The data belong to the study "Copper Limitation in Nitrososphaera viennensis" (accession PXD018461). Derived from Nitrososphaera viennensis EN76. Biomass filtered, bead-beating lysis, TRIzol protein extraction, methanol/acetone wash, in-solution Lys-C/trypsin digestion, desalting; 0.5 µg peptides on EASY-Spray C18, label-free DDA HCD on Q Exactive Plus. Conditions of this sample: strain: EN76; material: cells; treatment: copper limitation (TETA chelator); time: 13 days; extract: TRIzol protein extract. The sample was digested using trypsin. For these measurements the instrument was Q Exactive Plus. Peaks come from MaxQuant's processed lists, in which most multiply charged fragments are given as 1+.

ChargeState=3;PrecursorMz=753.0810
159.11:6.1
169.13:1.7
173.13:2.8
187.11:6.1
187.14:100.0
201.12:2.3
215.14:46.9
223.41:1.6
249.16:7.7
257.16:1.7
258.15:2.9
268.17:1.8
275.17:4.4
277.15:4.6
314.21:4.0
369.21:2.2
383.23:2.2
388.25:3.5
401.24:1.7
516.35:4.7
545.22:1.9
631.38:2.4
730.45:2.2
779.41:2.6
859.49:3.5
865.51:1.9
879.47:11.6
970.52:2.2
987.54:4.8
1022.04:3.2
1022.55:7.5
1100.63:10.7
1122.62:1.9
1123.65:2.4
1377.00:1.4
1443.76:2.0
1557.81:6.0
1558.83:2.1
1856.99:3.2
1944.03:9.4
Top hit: TIVSVSLNDDILQEVDKLQK (0.99)
Formula: C98H169N25O35 | Matched intensity: 87% | Bond coverage: 14 of 19 | Cleavage: one end was not made by the enzyme | Order not fixed by the main ion series: T1-I2, S6-L7, D9-I11, Q19-K20
Peak labels: 159.11 -> int(VS-CO) | 173.13 -> int(SL-CO) | 187.11 -> int(VS) | 187.14 -> a2+ | 201.12 -> int(SL) | 215.14 -> b2+ | 257.16 -> y2-H2O+ | 258.15 -> y2-NH3+ | 275.17 -> y2+ | 314.21 -> b3+ | 383.23 -> b4-H2O+ | 388.25 -> y3+ | 401.24 -> b4+ | 516.35 -> y4+ | 631.38 -> y5+ | 730.45 -> y6+ | 779.41 -> y13++ | 859.49 -> y7+ | 879.47 -> y15++ | 970.52 -> y8-NH3+ | 987.54 -> y8+ | 1022.04 -> y18++ | 1100.63 -> y9+ | 1443.76 -> y12+ | 1557.81 -> y13+ | 1856.99 -> y16+ | 1944.03 -> y17+